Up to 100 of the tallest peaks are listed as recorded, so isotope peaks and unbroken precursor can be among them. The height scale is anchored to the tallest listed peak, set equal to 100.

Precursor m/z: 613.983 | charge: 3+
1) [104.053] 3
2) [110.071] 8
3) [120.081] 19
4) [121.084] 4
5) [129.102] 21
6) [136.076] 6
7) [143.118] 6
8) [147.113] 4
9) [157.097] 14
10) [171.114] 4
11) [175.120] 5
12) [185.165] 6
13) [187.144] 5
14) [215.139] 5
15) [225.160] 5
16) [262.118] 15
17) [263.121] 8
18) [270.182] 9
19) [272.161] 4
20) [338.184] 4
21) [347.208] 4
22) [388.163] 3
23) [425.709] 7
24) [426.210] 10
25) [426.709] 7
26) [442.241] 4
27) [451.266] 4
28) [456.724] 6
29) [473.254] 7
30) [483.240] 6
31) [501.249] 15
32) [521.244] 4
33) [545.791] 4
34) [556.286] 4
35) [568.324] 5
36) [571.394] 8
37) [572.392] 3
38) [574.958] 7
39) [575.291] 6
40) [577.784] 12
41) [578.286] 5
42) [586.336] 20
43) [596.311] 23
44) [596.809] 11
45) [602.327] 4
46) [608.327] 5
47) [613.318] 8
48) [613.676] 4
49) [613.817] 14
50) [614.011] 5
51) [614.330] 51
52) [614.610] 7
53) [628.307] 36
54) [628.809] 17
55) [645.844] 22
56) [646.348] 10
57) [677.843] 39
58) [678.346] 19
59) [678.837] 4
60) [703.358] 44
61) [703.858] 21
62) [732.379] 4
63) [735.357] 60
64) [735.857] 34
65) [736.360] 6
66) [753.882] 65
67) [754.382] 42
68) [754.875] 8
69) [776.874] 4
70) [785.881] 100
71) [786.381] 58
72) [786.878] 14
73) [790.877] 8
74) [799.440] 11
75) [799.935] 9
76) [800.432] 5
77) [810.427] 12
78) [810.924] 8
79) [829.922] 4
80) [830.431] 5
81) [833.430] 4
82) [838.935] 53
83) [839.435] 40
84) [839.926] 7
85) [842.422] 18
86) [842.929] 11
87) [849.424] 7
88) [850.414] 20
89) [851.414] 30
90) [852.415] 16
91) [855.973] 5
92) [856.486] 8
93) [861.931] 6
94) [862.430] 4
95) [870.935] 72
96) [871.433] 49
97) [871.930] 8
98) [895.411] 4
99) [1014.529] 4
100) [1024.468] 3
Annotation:
y1 +R: 175.120
y7^2: 456.724
y8^2 +E: 521.244
y9^2 +L: 577.784
y10^2 +T: 628.307
y11^2 +V: 677.843
y12^2 +D: 735.357
y13^2 +T: 785.881
y14^2 +L: 842.422
y15^2 +G: 870.935
b2 +VG: 157.097
b3 +L: 270.182
y4-64: 442.241
y7-17: 895.411
y10-64^2: 596.311
y11-64^2: 645.844
y12-64^2: 703.358
y13-64^2: 753.882
y13-18^2: 776.874
y14-64^2: 810.427
y15-64^2: 838.935
y15-18^2: 861.931
a2: 129.102
GL-28 internal: 143.118
GL internal: 171.114
LT-28 internal: 187.144
LT internal: 215.139
GLT internal: 272.161
imm. M: 104.053
imm. Y: 136.076
y9^2+i: 578.286
y10-64^2+i: 596.809
y10^2+i: 628.809
y11-64^2+i: 646.348
y11^2+i: 678.346
y12-64^2+i: 703.858
y12^2+i: 735.857
y12^2+2i: 736.360
y13-64^2+i: 754.382
y13^2+i: 786.381
y13^2+2i: 786.878
y14-64^2+i: 810.924
y15-64^2+i: 839.435
y14^2+i: 842.929
y15-18^2+i: 862.430
y15^2+i: 871.433
y15^2+2i: 871.930
Proposed peptide: VGLTDVTLEYSRPSM[Oxidation]R, probability 0.99
Modifications: oxidation on M15
Formula: C78H130N22O27S
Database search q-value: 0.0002
Measured neutral mass: 1838.927 Da
Residues the ladder does not order: Y10-M15

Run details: Organisms in this study: Cellulophaga lytica and Pseudosulfitobacter pseudonitzschiae. The sample: material: cells from agar colonies; medium: RMAR agar (1.2% agar). Protease: trypsin. How were the spectra acquired? On Orbitrap Exploris 480, using HCD.